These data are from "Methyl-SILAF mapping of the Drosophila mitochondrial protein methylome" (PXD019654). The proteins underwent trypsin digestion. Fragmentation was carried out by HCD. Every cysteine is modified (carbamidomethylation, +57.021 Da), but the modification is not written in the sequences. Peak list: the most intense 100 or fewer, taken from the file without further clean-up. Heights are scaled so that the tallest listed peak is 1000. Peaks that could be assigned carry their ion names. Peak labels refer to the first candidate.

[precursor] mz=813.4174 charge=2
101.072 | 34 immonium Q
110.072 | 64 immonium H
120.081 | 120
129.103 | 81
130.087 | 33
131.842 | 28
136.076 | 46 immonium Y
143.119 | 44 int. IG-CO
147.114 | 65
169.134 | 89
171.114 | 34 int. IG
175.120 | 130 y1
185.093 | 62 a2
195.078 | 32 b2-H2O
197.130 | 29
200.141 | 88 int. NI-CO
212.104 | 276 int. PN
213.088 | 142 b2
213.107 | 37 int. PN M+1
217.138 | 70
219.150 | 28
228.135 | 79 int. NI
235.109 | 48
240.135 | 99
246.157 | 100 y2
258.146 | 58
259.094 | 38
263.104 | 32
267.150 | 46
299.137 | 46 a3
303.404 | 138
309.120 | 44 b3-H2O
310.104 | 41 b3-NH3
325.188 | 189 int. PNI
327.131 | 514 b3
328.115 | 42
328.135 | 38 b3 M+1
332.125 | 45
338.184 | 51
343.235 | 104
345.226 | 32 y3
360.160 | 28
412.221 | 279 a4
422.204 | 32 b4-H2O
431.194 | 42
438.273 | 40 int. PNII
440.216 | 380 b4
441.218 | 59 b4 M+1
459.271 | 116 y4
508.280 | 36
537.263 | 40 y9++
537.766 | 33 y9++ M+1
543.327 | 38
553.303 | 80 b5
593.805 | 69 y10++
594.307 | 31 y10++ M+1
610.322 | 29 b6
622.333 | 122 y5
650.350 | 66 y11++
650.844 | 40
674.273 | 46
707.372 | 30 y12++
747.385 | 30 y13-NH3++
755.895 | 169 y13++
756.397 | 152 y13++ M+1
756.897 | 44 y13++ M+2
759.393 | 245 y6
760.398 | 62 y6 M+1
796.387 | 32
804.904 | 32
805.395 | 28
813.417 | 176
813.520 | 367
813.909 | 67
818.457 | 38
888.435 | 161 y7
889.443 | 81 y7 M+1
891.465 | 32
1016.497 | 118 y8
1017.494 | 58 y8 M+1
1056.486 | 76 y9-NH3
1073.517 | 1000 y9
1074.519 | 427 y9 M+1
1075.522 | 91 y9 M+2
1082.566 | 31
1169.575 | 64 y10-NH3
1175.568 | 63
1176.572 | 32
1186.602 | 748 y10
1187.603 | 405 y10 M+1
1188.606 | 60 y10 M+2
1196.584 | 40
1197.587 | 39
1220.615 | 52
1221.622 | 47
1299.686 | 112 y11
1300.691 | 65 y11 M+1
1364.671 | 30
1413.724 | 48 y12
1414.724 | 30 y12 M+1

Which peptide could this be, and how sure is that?
DPNIIGQEHYNVAR [90%]